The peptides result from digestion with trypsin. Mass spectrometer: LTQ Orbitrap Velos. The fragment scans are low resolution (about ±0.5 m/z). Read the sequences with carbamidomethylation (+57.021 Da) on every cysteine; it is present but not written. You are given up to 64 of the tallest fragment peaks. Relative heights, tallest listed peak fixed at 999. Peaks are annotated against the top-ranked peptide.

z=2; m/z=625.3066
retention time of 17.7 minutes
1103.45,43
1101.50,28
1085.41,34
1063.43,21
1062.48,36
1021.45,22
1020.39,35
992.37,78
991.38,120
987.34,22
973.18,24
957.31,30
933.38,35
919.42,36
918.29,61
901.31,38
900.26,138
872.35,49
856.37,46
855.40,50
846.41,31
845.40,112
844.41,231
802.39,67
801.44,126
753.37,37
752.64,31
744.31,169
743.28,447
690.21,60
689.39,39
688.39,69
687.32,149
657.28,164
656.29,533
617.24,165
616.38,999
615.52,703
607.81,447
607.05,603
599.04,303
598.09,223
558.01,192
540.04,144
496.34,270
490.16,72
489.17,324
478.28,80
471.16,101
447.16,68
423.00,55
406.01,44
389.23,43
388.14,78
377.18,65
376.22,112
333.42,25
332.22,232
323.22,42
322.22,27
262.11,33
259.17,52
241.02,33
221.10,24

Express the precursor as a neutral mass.
1248.599 Da = 2 × (m/z − 1.00728).

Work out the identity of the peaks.
p-H2O^2+: 616.38
y7: 656.29
y8: 743.28
b4-H2O: 489.17
y10^2+: 496.34
y3: 332.22
y9: 844.41
y8 13C: 744.31
y7 13C: 657.28
b9-H2O: 900.26
y10: 991.38
y9 13C: 845.40
b3-H2O: 388.14
y10 13C: 992.37
b4-H2O 13C: 490.16
b9: 918.29
b7-H2O: 690.21
b3: 406.01
b9-H2O 13C: 901.31
b9 13C: 919.42
b11-H2O: 1085.41
b2-H2O: 241.02
b10-H2O: 957.31

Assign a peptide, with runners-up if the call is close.
EEFTSGGPIGQK, 0.99

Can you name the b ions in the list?
b3 and b9.

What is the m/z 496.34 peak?
Ion y10^2+ is the peak at m/z 496.34: the last 10 residues (FTSGGPIGQK), charge 2+.